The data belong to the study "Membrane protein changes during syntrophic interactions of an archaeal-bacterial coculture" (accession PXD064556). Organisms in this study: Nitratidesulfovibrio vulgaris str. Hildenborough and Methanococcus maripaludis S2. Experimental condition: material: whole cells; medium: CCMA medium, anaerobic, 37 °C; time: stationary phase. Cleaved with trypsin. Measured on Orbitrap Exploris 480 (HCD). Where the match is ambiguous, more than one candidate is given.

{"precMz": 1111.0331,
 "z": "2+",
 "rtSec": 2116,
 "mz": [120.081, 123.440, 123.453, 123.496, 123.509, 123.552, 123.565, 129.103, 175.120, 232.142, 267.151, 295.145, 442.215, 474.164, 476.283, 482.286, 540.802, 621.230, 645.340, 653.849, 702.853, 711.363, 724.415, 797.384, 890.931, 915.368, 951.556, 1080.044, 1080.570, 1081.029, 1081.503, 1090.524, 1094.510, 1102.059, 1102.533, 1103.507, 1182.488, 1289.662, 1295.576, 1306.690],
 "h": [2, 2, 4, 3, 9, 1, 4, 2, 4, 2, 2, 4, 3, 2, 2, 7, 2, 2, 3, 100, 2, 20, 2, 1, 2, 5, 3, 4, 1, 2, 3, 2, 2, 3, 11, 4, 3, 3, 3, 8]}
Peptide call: FFFWGDDPEEARLEHIGR - 99%
Monoisotopic mass: 2220.0389 Da | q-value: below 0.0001 | Protein match: Peptidase, M16 family (DVU_0941, Q72DI8) | Measured neutral mass: 2220.052 Da
Explained peaks:
| m/z | ion |
|---|---|
| 653.85 | y11 2+ |
| 711.36 | y12 2+ |
| 1306.69 | y11 |
| 482.29 | y4 |
| 915.37 | b7 |
| 175.12 | y1 |
| 295.15 | b2 |
| 645.34 | y11-NH3 2+ |
| 951.56 | y8 |
| 442.22 | b3 |
| 1289.66 | y11-NH3 |
| 702.85 | y12-NH3 2+ |
| 232.14 | y2 |
| 540.80 | y9 2+ |
| 724.42 | y6 |
| 120.08 | immonium F |
| 267.15 | a2 |
| 474.16 | int WGDD |
| 797.38 | y14 2+ |